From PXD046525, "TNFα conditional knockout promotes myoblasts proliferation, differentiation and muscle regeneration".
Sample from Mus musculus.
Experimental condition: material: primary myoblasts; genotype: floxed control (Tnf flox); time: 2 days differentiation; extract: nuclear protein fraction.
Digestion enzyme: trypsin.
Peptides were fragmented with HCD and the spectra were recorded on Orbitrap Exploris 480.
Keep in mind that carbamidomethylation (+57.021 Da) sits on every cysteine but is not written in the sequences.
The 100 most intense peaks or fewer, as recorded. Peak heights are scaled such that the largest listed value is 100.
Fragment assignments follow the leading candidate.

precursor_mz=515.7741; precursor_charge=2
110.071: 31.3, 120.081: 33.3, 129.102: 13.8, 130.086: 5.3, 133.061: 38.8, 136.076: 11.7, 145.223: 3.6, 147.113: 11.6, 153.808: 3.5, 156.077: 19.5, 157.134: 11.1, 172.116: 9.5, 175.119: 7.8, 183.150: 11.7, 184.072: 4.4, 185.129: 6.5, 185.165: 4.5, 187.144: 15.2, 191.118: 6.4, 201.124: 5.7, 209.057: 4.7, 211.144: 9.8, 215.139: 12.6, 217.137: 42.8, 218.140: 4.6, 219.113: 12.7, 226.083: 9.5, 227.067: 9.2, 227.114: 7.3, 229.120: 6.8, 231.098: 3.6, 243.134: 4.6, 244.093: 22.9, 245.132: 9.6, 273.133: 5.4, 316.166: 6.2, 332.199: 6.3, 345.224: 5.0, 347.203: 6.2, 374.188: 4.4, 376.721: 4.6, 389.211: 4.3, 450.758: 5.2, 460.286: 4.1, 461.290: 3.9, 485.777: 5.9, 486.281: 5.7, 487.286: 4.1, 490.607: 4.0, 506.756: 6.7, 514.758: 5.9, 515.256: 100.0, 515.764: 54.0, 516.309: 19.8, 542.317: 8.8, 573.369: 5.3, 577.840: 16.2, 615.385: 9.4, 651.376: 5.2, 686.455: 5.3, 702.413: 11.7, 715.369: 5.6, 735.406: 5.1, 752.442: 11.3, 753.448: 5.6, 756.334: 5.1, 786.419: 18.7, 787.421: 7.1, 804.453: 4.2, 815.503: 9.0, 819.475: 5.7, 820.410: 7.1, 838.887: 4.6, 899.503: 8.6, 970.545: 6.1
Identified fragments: 156.08 -> y1, 227.11 -> y2, 374.19 -> y3, 715.37 -> y6, 786.42 -> y7, 899.50 -> y8, 245.13 -> b2, 316.17 -> b3, 217.14 -> a2, 110.07 -> imm(H), 120.08 -> imm(F), 218.14 -> a2 M+1, 787.42 -> y7 M+1
Peptide call: MLALEVFAH
Confidence in the match: almost certain
PTMs: none; Calculated mass: 1029.5317 Da; Precursor error: +1.9 ppm; Share of listed intensity explained: 24%; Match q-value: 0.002; From protein: Heat shock 70 kDa protein 12B (Hspa12b, Q9CZJ2); Residues: 167-175; Protein's organism: Mus musculus; Measured neutral mass: 1029.534 Da; Cleavage: one end was not made by the enzyme; Stretches of unproven order: L4-V6